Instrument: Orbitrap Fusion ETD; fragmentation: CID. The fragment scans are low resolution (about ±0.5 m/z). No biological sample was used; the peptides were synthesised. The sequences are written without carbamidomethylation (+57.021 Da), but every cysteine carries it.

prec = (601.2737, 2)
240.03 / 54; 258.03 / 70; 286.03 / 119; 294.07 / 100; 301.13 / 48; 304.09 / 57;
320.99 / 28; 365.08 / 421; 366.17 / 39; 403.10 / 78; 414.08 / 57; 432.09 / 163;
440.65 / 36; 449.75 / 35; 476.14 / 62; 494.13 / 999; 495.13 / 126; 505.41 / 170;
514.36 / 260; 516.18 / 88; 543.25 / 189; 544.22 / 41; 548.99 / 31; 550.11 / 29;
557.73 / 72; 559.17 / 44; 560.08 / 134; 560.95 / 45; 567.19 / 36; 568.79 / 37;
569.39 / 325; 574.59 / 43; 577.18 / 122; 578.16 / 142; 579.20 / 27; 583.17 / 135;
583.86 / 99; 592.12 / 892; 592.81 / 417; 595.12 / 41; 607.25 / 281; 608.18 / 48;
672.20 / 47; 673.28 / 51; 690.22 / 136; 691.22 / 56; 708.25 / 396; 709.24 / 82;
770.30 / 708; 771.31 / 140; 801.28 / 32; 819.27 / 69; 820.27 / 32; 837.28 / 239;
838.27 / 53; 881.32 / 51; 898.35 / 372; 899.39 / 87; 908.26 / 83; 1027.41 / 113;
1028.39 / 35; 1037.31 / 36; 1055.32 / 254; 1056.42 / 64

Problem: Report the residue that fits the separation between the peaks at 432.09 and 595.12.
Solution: The peaks are 163.03 apart, matching tyrosine (Y) with residue mass 163.06.

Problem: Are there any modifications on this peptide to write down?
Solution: Yep: oxidation on M9.

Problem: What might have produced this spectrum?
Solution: SSEQYLEAM[Oxidation]K (secure)

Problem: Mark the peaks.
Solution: y4 = 494.13, parent-H2O(2+) = 592.12, y6 = 770.30, y3 = 365.08, b6 = 708.25, y7 = 898.35, y5 = 607.25, y8(2+) = 514.36, b9 = 1055.32, b7 = 837.28, y8-H2O(2+) = 505.41, b4 = 432.09, b5-NH3 = 578.16, y6 isotope = 771.31, b6-H2O = 690.22, y4 isotope = 495.13, b5-H2O = 577.18, b3-H2O = 286.03, y8 = 1027.41, y2 = 294.07, y7 isotope = 899.39, b8 = 908.26, b6 isotope = 709.24, y9(2+) = 557.73, b7-H2O = 819.27, b9 isotope = 1056.42, y4-H2O = 476.14, b4-H2O = 414.08, b3 = 304.09, b7 isotope = 838.27, y7-NH3 = 881.32, y5 isotope = 608.18, b5 = 595.12, y3 isotope = 366.17, a5 = 567.19, b9-H2O = 1037.31, y7(2+) = 449.75, y8 isotope = 1028.39, b5-NH3 isotope = 579.20

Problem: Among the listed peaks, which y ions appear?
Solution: y2, y3, y4, y5, y6, y7, y8 and y9.